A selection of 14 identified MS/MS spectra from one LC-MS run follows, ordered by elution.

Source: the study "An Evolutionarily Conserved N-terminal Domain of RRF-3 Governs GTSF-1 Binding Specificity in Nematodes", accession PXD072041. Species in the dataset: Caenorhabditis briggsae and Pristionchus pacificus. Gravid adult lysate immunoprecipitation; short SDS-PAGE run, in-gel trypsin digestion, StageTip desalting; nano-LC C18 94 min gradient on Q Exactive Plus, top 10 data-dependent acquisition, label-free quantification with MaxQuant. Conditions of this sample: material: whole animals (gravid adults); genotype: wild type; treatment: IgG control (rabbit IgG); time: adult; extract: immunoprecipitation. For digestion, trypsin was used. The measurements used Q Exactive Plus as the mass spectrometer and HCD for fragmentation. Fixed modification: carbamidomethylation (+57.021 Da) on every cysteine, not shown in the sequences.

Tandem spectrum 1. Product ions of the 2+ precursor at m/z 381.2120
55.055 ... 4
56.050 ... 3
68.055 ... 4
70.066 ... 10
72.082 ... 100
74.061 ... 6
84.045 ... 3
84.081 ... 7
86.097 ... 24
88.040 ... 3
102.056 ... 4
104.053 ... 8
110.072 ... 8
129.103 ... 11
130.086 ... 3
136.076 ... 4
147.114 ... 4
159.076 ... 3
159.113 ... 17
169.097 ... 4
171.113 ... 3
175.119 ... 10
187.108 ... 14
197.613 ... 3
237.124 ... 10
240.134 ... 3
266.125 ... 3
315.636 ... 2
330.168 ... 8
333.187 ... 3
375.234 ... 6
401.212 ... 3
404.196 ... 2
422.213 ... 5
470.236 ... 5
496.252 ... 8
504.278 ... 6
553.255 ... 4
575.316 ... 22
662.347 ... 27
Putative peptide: VSAETVR
Confidence: near certain, 99%
Intensity explained: 62% | Species: Pristionchus pacificus
Annotation:
mz,ion
72.082,immonium V
74.061,immonium T
84.045,immonium E-H2O
102.056,immonium E
159.076,internal SA
159.113,a2
169.097,b2-H2O
175.119,y1
187.108,b2
240.134,b3-H2O
330.168,internal ETV
375.234,y3
504.278,y4
575.316,y5
662.347,y6

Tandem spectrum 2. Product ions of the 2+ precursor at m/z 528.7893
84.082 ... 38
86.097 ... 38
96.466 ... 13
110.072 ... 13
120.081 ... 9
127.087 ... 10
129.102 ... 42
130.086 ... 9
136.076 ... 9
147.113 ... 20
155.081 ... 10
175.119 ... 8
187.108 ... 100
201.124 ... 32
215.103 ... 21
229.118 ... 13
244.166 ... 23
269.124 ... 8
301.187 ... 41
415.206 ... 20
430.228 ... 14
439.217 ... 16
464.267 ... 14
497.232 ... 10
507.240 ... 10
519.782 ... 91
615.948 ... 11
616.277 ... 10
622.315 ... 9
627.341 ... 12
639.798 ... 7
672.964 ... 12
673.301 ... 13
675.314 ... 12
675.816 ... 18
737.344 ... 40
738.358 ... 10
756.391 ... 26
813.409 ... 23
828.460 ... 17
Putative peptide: EVLREEGPK
Confidence: near certain, 99%
Intensity explained: 55%
Annotation:
mz,ion
84.082,immonium K-NH3
86.097,immonium L/I
127.087,internal GP-CO
129.102,y1-H2O
130.086,y1-NH3
147.113,y1
155.081,internal GP
201.124,a2
229.118,b2
244.166,y2
301.187,y3
430.228,y4
464.267,y8²⁺
519.782,prec-H2O²⁺
627.341,b5
756.391,b6
813.409,b7
828.460,y7

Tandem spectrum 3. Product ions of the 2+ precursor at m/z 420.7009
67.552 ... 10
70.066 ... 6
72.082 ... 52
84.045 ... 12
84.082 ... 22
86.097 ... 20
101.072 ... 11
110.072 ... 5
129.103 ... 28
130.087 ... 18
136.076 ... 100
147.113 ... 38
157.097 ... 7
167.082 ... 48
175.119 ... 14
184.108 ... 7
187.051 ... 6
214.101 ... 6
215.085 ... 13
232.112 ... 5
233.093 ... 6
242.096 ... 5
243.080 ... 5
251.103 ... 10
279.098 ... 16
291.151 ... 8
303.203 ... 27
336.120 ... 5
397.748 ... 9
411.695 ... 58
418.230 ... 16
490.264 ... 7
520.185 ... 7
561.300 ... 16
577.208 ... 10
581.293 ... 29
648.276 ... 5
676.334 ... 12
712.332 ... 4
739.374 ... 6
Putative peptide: QMYDGVK
Confidence: near certain, 99%
Intensity explained: 72%
Annotation:
mz,ion
72.082,immonium V
84.045,immonium Q-NH3
84.082,immonium K-NH3
101.072,a1
129.103,y1-H2O
130.087,y1-NH3
136.076,immonium Y
147.113,y1
157.097,internal GV
232.112,a2
242.096,b2-H2O
243.080,b2-NH3
251.103,internal YD-CO
279.098,internal YD
291.151,y5²⁺
303.203,y3
336.120,internal YDG
411.695,prec-H2O²⁺
418.230,y4
520.185,b4-H2O
577.208,b5-H2O
581.293,y5
712.332,y6

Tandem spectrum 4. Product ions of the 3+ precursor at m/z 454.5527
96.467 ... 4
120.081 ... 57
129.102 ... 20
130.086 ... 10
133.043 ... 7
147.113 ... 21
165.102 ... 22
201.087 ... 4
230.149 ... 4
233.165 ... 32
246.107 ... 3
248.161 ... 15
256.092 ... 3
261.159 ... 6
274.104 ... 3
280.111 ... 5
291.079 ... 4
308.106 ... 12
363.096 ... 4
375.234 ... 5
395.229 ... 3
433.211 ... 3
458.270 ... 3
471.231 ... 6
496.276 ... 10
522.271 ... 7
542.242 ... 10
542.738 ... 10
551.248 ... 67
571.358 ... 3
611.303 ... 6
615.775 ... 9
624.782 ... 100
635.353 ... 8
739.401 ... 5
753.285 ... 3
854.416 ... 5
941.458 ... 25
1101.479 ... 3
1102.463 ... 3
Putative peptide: IFCSDKDTFTK
Confidence: near certain, 99%
Intensity explained: 84% | Species: Pristionchus pacificus
Annotation:
mz,ion
120.081,immonium F
129.102,y1-H2O
130.086,y1-NH3
133.043,immonium C(cam)
147.113,y1
230.149,y2-H2O
233.165,a2
248.161,y2
261.159,b2
280.111,internal FC-CO
308.106,internal FC
363.096,internal CSD
395.229,y3
471.231,y8²⁺
496.276,y4
542.242,y9-H2O²⁺
542.738,y9-NH3²⁺
551.248,y9²⁺
611.303,y5
615.775,y10-H2O²⁺
624.782,y10²⁺
739.401,y6
941.458,y8
1101.479,y9

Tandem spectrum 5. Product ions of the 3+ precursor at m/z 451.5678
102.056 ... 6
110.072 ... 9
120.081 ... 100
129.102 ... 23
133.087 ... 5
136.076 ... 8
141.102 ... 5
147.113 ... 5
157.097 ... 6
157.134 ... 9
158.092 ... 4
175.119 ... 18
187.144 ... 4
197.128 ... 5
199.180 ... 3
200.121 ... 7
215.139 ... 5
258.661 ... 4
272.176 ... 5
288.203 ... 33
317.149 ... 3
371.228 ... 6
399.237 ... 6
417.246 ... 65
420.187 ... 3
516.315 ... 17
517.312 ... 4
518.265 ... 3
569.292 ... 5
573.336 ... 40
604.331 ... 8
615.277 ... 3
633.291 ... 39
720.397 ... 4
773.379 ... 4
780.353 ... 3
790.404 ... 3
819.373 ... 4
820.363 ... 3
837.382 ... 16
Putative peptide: KLM(+15.99)EDFGVEIR
Confidence: near certain, 99%
Intensity explained: 82% | Species: Pristionchus pacificus
Annotation:
mz,ion
102.056,immonium E
120.081,immonium F
129.102,internal GV-CO
157.097,internal GV
158.092,y1-NH3
175.119,y1
200.121,y3-H2O²⁺
258.661,y4²⁺
288.203,y2
317.149,b5²⁺
399.237,y3-H2O
417.246,y3
516.315,y4
518.265,b4
569.292,b5-CH4SO
573.336,y5
615.277,b5-H2O
633.291,b5
773.379,b7-CH4SO
780.353,b6
819.373,b7-H2O
820.363,b7-NH3
837.382,b7

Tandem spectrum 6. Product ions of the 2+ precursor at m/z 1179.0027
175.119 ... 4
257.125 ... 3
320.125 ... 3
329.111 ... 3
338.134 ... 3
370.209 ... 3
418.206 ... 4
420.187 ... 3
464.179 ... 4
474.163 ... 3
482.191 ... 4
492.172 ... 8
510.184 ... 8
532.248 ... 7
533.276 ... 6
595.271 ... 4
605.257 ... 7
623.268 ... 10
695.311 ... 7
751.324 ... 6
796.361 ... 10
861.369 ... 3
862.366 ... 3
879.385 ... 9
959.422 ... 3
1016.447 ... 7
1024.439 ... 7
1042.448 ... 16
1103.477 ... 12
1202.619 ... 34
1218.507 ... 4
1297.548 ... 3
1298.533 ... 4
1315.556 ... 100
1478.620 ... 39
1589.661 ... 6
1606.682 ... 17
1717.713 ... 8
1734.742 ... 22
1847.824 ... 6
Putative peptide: GDSSYIQQYPDSGYTYNNER
Confidence: near certain, 99%
Intensity explained: 90% | Species: Pristionchus pacificus
Annotation:
mz,ion
175.119,y1
257.125,internal QQ
320.125,internal SSY-H2O
329.111,b4-H2O
338.134,internal SSY
370.209,internal IQQ
418.206,y3
420.187,internal QQY
482.191,a5
492.172,b5-H2O
510.184,b5
532.248,y4
533.276,internal YIQQ
595.271,a6
605.257,b6-H2O
623.268,b6
695.311,y5
751.324,b7
796.361,y6
861.369,b8-H2O
862.366,b8-NH3
879.385,b8
959.422,y7
1016.447,y8
1024.439,b9-H2O
1042.448,b9
1103.477,y9
1218.507,y10
1297.548,y11-H2O
1298.533,y11-NH3
1315.556,y11
1478.620,y12
1589.661,y13-NH3
1606.682,y13
1717.713,y14-NH3
1734.742,y14
1847.824,y15

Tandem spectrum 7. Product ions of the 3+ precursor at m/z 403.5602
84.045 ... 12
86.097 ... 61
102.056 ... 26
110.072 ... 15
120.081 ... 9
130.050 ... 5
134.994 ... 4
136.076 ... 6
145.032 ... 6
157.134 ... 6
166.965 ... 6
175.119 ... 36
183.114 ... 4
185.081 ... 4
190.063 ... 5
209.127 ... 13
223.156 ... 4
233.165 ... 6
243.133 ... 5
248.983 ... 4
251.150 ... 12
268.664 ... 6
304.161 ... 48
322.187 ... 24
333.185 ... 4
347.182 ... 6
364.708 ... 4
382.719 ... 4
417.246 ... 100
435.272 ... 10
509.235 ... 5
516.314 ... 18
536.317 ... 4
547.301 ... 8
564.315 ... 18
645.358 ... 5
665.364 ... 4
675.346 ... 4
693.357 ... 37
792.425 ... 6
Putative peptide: ALHLEEVLER
Confidence: near certain, 99%
Intensity explained: 85% | Species: Pristionchus pacificus
Annotation:
mz,ion
84.045,immonium E-H2O
86.097,immonium L/I
102.056,immonium E
110.072,immonium H
157.134,a2
175.119,y1
209.127,y3²⁺
223.156,internal LH-CO
243.133,internal LE
251.150,internal LH
304.161,y2
322.187,b3
347.182,b6²⁺
417.246,y3
435.272,b4
509.235,internal HLEE
516.314,y4
536.317,a5
564.315,b5
645.358,y5
665.364,a6
675.346,b6-H2O
693.357,b6
792.425,b7

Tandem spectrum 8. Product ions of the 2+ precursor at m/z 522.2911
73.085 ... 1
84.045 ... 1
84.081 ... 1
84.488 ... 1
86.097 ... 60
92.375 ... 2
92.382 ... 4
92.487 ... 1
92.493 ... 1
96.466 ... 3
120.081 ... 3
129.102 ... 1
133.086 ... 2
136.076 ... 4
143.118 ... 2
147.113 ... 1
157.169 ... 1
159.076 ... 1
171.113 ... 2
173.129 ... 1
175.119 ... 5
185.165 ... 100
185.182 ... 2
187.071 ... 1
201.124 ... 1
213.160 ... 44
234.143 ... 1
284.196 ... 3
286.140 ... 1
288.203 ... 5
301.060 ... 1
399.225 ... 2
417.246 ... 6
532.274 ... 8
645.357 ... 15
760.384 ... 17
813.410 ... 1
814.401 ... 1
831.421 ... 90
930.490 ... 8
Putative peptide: LVADLDELR
Confidence: near certain, 99%
Intensity explained: 92%
Annotation:
mz,ion
84.045,immonium E-H2O
86.097,immonium L/I
143.118,internal VA-CO
159.076,internal AD-CO
171.113,internal VA
175.119,y1
185.165,a2
187.071,internal AD
213.160,b2
284.196,b3
286.140,internal VAD
288.203,y2
399.225,b4
417.246,y3
532.274,y4
645.357,y5
760.384,y6
813.410,y7-H2O
814.401,y7-NH3
831.421,y7
930.490,y8

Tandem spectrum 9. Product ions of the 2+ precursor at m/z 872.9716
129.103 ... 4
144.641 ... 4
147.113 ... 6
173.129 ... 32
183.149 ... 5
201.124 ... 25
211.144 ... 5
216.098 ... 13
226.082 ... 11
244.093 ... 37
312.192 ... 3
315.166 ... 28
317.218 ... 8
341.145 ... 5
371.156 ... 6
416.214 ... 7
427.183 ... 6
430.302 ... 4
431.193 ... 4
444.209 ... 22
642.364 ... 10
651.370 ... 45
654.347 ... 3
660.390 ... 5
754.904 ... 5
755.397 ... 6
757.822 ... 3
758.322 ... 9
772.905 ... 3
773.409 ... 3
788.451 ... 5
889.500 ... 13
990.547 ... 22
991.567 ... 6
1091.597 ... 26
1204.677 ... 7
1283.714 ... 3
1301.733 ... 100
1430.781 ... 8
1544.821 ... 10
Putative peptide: TVNEPLTTTQTELGLK
Confidence: near certain, 99%
Intensity explained: 93% | Species: Pristionchus pacificus
Annotation:
mz,ion
129.103,y1-H2O
147.113,y1
173.129,a2
183.149,internal PL-CO
201.124,b2
211.144,internal PL
216.098,internal NE-CO
226.082,internal NE-H2O
244.093,internal NE
312.192,internal PLT
315.166,b3
317.218,y3
341.145,internal NEP
416.214,a4
427.183,b4-NH3
430.302,y4
444.209,b4
642.364,y12-H2O²⁺
651.370,y12²⁺
654.347,b6
660.390,y6
755.397,b7
772.905,y14²⁺
773.409,y14²⁺+i
788.451,y7
889.500,y8
990.547,y9
1091.597,y10
1204.677,y11
1283.714,y12-H2O
1301.733,y12
1430.781,y13
1544.821,y14

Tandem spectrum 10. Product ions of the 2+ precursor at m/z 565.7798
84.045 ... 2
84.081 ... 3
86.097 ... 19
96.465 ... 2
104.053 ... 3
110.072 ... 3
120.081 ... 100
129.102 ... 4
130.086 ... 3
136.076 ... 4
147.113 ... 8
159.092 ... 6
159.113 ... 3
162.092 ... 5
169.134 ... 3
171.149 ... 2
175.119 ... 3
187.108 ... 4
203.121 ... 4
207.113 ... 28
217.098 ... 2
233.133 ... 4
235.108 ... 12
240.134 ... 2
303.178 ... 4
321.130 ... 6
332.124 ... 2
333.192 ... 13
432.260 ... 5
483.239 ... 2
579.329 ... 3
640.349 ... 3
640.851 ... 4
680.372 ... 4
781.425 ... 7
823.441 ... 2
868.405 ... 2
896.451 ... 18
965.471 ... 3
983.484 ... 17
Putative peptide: FSDTTFVWK
Confidence: near certain, 99%
Intensity explained: 73% | Species: Pristionchus pacificus
Annotation:
mz,ion
84.081,immonium K-NH3
120.081,immonium F
129.102,y1-H2O
130.086,y1-NH3
147.113,y1
159.092,immonium W
207.113,a2
217.098,b2-H2O
235.108,b2
332.124,b3-H2O
333.192,y2
432.260,y3
483.239,y8-H2O²⁺
579.329,y4
680.372,y5
781.425,y6
896.451,y7
965.471,y8-H2O
983.484,y8

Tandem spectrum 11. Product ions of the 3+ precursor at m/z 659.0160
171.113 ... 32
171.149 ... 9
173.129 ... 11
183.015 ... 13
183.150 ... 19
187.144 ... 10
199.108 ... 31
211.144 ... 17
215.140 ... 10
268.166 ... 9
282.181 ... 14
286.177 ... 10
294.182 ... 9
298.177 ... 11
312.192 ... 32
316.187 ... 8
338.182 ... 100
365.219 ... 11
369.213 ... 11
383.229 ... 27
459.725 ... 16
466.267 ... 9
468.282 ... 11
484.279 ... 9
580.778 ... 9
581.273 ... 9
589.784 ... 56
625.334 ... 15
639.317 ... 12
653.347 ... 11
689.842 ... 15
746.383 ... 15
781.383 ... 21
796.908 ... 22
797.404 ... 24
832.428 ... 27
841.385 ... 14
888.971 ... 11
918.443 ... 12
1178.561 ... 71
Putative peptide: TPLATITVPYHTNLDYR
Confidence: near certain, 99%
Intensity explained: 90% | Species: Pristionchus pacificus
Annotation:
mz,ion
171.113,a2
183.150,internal PL-CO
187.144,internal TI-CO
199.108,b2
211.144,internal PL
215.140,internal TI
268.166,internal LAT-H2O
282.181,internal PLA
286.177,internal LAT
294.182,b3-H2O
298.177,internal TVP
312.192,b3
316.187,internal TIT
338.182,y2
365.219,b4-H2O
383.229,b4
459.725,y7²⁺
466.267,b5-H2O
484.279,b5
580.778,y9-H2O²⁺
581.273,y9-NH3²⁺
589.784,y9²⁺
625.334,y16³⁺
639.317,y10²⁺
689.842,y11²⁺
746.383,y12²⁺
781.383,y6
796.908,y13²⁺
797.404,y13²⁺+i
832.428,y14²⁺
888.971,y15²⁺
918.443,y7
1178.561,y9

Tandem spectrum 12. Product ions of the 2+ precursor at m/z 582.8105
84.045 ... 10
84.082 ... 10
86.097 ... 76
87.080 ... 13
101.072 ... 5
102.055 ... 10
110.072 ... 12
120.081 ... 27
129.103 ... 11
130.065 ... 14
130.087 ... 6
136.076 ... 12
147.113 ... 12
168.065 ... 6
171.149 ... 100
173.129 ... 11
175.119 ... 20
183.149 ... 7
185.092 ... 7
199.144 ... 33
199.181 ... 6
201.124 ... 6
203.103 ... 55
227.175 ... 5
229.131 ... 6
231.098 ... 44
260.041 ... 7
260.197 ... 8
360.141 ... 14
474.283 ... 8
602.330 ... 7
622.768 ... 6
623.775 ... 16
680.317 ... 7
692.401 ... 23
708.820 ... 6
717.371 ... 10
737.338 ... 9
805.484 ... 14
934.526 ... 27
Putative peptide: TEELGEFVLK
Confidence: near certain, 99%
Intensity explained: 51% | Species: Pristionchus pacificus
Annotation:
mz,ion
84.045,immonium E-H2O
84.082,immonium K-NH3
86.097,immonium L/I
102.055,immonium E
120.081,immonium F
129.103,y1-H2O
130.087,y1-NH3
147.113,y1
203.103,a2
231.098,b2
260.197,y2
360.141,b3
692.401,y6
805.484,y7
934.526,y8

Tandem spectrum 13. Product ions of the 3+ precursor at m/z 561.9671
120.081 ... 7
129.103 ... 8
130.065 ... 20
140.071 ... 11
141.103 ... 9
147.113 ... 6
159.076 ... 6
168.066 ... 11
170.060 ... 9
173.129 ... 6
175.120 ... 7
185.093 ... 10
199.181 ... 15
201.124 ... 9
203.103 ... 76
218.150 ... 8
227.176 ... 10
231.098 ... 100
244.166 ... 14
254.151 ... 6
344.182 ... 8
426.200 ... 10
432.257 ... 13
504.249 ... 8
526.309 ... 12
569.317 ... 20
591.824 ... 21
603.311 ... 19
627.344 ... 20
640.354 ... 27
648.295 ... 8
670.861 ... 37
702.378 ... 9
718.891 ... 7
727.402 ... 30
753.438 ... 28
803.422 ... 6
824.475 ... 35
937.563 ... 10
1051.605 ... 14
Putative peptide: TELSAMNLALAHSLGR
Confidence: near certain, 99%
Intensity explained: 70% | Species: Pristionchus pacificus
Annotation:
mz,ion
159.076,internal SA
173.129,internal LS-CO
175.120,y1
201.124,internal LS
203.103,a2
231.098,b2
344.182,b3
432.257,y4
526.309,y10²⁺
569.317,y5
591.824,y11²⁺
627.344,y12²⁺
640.354,y6
670.861,y13²⁺
718.891,y14-NH3²⁺
727.402,y14²⁺
753.438,y7
824.475,y8
937.563,y9
1051.605,y10

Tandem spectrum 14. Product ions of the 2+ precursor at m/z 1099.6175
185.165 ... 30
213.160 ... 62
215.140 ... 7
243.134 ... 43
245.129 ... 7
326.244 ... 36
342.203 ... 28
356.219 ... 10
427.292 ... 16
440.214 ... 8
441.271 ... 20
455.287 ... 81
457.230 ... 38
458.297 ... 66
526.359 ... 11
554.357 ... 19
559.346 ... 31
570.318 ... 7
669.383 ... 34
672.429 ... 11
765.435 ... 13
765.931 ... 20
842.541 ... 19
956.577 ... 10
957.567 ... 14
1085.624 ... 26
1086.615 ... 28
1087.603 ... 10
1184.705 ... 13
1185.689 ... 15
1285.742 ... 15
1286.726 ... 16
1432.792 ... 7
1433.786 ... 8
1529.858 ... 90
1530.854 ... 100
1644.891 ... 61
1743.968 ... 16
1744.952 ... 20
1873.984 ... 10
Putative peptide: VILEVDPFTVENGLLTPTLK
Confidence: near certain, 99%
Intensity explained: 88% | Species: Pristionchus pacificus
Annotation:
mz,ion
185.165,a2
213.160,b2
215.140,internal LT
243.134,internal LE
245.129,internal PF
326.244,b3
342.203,internal LEV
356.219,internal ILE
427.292,a4
441.271,y4-NH3
455.287,b4
457.230,internal LEVD
458.297,y4
526.359,a5
554.357,b5
559.346,y5
669.383,b6
672.429,y6
765.435,y14²⁺
765.931,y14²⁺+i
842.541,y8
956.577,y9
1085.624,y10
1184.705,y11
1285.742,y12
1432.792,y13
1433.786,y13+i
1529.858,y14
1530.854,y14+i
1644.891,y15
1743.968,y16